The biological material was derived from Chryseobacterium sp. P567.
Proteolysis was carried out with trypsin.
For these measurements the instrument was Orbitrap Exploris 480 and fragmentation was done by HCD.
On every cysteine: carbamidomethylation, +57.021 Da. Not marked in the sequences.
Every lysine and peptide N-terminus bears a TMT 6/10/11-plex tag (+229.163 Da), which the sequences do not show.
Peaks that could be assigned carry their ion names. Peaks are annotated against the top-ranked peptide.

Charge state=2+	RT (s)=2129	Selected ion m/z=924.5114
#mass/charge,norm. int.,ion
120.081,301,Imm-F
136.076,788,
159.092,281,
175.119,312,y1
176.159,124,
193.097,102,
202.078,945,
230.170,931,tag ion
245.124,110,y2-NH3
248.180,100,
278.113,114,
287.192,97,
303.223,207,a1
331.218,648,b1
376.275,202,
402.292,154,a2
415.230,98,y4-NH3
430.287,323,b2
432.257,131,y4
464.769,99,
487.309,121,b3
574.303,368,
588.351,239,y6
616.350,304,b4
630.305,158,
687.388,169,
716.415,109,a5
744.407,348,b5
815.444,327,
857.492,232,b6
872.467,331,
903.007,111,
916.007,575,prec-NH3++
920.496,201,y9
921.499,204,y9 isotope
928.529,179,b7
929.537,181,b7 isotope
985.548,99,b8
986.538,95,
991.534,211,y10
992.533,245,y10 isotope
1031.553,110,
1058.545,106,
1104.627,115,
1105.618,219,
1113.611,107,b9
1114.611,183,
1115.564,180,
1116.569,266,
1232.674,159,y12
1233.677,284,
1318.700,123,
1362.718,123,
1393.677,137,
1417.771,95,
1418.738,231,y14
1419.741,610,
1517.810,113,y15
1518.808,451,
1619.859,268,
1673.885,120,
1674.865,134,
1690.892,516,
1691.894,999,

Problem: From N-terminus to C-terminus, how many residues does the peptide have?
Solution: 16 amino acid residues.

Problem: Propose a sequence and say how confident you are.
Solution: TVGEQLAGQFGVGLSR (0.99)

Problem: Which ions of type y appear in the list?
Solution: y1, y4, y6, y9, y10, y12, y14 and y15.

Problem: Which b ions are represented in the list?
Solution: b1, b2, b3, b4, b5, b6, b7, b8 and b9.

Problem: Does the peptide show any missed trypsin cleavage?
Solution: No.